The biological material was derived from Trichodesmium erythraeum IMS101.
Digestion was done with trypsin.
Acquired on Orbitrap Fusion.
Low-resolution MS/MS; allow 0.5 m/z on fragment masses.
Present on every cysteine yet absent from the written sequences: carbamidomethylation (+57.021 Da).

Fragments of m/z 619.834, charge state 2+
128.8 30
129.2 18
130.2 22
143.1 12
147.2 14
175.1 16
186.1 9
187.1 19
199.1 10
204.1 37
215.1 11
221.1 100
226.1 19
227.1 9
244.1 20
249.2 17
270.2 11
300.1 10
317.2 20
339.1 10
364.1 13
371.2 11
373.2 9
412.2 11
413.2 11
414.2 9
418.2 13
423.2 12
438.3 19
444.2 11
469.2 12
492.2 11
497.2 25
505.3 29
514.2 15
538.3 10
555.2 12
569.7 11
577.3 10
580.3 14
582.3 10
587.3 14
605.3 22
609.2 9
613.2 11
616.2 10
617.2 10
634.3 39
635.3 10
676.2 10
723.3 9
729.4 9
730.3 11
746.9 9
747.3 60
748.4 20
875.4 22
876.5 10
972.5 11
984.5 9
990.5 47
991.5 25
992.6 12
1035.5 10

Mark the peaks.
y1 +K (147.2); y2 +G (204.1); y3 +L (317.2); y4 +T (418.2); y5 +S (505.3); y6 +E (634.3); y7 +L (747.3); y8 +K (875.4); y8^2 (438.3); y9 +D (990.5); b2 +TF (249.2); b3 +D (364.1); b4 +K (492.2); b5 +L (605.3); b9 (1035.5); y2-18 (186.1); y2-17 (187.1); y3-17 (300.1); y7-18 (729.4); y9-18 (972.5); b5-18 (587.3); a2 (221.1); y6 isotope (635.3); y7 isotope (748.4); y8 isotope (876.5); y9 isotope (991.5)

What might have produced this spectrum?
1. TFDKLESTLGK - 99%

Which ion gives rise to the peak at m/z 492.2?
That peak, m/z 492.2, is b4: the first 4 residues (TFDK), charge 1+.

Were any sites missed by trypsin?
Yes, 1; the enzyme did not cut after K4.

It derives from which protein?
Hemolysin-type calcium-binding region (Tery_1450, Q115T4), residues 839 to 849.

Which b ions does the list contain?
b2, b3, b4, b5 and b9.